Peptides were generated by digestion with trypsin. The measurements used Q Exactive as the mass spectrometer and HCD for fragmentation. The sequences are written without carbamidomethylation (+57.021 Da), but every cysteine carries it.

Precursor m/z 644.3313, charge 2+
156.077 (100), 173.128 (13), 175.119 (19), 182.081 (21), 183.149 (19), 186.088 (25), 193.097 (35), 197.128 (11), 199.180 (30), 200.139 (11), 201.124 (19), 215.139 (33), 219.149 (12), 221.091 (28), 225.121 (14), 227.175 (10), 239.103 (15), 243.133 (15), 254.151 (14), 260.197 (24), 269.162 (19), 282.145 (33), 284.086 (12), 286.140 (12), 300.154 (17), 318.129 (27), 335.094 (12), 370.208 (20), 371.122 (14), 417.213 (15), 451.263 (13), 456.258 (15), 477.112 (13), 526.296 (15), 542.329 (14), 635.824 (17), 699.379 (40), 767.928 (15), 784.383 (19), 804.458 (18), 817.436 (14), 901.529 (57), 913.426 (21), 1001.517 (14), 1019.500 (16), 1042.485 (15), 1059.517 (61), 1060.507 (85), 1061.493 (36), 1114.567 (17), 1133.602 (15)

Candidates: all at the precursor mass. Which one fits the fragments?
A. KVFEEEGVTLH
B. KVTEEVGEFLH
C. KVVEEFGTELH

Answer: A
In terms of matched b and y ions, the counts are 8 for A, 4 for B and 4 for C.

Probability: 0.99
Explained peaks: y_1 156.077, y_2 269.162, internal-EGV 286.140, y_3 370.208, y_4-18 451.263, y_5 526.296, p-17^2 635.824, y_7 784.383, y_8 913.426, b_9 1019.500, y_9-18 1042.485, y_9 1060.507, b_10-18 1114.567